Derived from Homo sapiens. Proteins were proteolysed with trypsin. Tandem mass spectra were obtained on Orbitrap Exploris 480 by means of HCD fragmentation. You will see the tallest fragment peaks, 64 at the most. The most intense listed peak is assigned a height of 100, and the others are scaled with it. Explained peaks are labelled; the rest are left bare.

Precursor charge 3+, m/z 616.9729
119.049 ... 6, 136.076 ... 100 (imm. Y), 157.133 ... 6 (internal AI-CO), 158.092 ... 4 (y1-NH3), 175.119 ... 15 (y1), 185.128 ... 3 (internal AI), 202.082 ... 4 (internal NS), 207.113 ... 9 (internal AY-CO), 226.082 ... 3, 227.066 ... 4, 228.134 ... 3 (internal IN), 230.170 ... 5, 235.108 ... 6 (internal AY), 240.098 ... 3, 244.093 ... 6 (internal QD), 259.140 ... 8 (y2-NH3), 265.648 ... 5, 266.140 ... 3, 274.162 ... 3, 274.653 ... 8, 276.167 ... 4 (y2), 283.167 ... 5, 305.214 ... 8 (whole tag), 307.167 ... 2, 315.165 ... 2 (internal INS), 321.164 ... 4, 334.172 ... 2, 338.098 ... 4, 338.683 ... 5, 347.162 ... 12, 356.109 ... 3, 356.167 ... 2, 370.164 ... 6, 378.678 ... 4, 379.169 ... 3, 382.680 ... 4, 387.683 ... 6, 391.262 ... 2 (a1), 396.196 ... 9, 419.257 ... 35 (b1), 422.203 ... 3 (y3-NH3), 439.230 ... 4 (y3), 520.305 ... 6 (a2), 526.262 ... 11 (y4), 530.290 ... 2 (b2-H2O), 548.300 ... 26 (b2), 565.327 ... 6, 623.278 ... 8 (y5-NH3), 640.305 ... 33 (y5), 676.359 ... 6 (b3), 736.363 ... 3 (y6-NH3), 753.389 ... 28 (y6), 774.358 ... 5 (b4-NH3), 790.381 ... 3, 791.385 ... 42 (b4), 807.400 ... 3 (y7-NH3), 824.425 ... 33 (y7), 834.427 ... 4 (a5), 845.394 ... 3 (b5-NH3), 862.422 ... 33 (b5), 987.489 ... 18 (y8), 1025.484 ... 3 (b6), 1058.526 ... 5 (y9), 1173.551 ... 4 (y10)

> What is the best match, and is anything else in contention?
(tmtpro)-NEQDAYAINSYTR (confident, 99%)

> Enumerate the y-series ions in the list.
y1, y2, y3, y4, y5, y6, y7, y8, y9 and y10.

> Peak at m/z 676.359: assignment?
mz=676.359; ion=b3; description=the first 3 residues (NEQ), charge 1+